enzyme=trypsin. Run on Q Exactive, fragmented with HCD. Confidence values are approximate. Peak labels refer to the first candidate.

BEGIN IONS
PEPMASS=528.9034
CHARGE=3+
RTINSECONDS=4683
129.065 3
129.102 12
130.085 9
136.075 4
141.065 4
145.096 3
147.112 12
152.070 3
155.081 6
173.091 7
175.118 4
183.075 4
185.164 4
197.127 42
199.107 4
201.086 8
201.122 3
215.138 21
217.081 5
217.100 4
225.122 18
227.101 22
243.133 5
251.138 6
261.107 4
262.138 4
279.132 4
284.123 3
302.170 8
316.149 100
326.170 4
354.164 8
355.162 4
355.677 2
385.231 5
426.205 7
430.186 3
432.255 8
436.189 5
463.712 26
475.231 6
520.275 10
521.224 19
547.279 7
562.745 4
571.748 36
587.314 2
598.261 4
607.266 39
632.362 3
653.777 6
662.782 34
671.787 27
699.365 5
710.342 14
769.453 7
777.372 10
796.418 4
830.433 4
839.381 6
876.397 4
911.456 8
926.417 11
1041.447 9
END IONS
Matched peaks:
* 147.112 = y1 +K
* 432.255 = y3 +RE
* 547.279 = y4 +D
* 710.342 = y5 +Y
* 355.677 = y5^2
* 839.381 = y6 +E
* 926.417 = y7 +S
* 463.712 = y7^2
* 1041.447 = y8 +D
* 521.224 = y8^2
* 571.748 = y9^2 +T
* 607.266 = y10^2 +A
* 671.787 = y11^2 +E
* 243.133 = b2 +EL
* 129.102 = y1-H2O
* 130.085 = y1-NH3
* 562.745 = y9-H2O^2
* 598.261 = y10-H2O^2
* 662.782 = y11-H2O^2
* 225.122 = b2-H2O
* 354.164 = b3-H2O
* 215.138 = a2
* 145.096 = internal AT-CO
* 155.081 = internal AT-H2O
* 173.091 = internal AT
* 183.075 = internal EA-H2O
* 201.086 = internal EA
* 217.081 = internal TD
* 136.075 = Y immonium
Best match: ELEATDSEYDREK
Estimated probability: 0.99
Not ruled out: none
Modified residues: none; Mass error: -4.2 ppm; Matched intensity: 53%; Bonds covered: 10 of 12; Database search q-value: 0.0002; Measured neutral mass: 1583.688 Da